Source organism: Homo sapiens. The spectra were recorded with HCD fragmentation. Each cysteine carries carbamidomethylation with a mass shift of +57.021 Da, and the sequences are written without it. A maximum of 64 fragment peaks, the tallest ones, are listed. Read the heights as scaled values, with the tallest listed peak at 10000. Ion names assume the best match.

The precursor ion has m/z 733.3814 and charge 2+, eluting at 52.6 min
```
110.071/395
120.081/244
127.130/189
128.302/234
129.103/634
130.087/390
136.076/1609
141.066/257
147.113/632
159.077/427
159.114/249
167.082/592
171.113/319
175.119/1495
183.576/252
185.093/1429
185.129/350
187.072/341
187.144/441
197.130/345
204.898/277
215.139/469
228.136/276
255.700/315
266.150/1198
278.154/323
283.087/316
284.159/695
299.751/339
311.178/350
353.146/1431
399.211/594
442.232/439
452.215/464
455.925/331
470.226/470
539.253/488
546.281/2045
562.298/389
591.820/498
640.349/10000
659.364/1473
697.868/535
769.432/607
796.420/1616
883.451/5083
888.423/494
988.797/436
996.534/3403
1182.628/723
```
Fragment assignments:
175.119 y1+
399.211 y3+
546.281 y4+
659.364 y5+
796.420 y6+
883.451 y7+
442.232 y7++
996.534 y8+
1182.628 y10+
591.820 y10++
640.349 y11++
697.868 y12++
187.072 b2+
470.226 b5+
353.146 b4-H2O+
452.215 b5-H2O+
159.077 a2+
167.082 internal-PS-H2O
185.093 internal-PS
266.150 internal-PSV-H2O
284.159 internal-PSV
110.071 imm H
120.081 imm F
Likeliest peptide: ADPSVISHLFSHR [confident, 99%]
Modifications: none
Elemental formula: C65H100N20O19
Precursor mass error: +0.6 ppm
Intensity explained: 76%
Taxon: Homo sapiens